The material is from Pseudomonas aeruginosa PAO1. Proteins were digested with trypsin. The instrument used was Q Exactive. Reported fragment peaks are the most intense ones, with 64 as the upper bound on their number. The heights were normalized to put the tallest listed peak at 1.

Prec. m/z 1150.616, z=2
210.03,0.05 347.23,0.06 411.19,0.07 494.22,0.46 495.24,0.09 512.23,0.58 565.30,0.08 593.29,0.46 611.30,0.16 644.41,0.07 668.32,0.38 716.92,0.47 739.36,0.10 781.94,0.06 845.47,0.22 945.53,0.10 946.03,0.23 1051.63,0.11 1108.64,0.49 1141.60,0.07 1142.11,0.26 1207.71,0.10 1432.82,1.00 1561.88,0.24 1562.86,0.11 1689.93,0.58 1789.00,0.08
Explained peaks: {"347.23": "y3", "644.41": "y6", "1051.63": "y10", "1108.64": "y11", "1207.71": "y12", "1432.82": "y14", "716.92": "y14²⁺", "1561.88": "y15", "1689.93": "y17", "845.47": "y17²⁺", "1789.00": "y18", "945.53": "y19²⁺", "411.19": "b4", "512.23": "b5", "611.30": "b6", "668.32": "b7", "739.36": "b8", "494.22": "b5-H2O", "593.29": "b6-H2O", "1141.60": "p-H2O²⁺", "1142.11": "p-NH3²⁺", "946.03": "y19²⁺ iso1"}
Leading candidate: (-17.03)-QAIDTVGAEPQVGPGPRPSISIK (prob. 99%)
Formula: C101H166N28O33 | Theoretical neutral mass: 2299.2172 Da | Intensity explained: 94% | Cleavages seen: 11 of 22 | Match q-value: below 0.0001 | Observed mass: 2299.217 Da | Order not shown by the fragments: Q1-D4, P10-Q11, P14-R17, P18-I20, S21-K23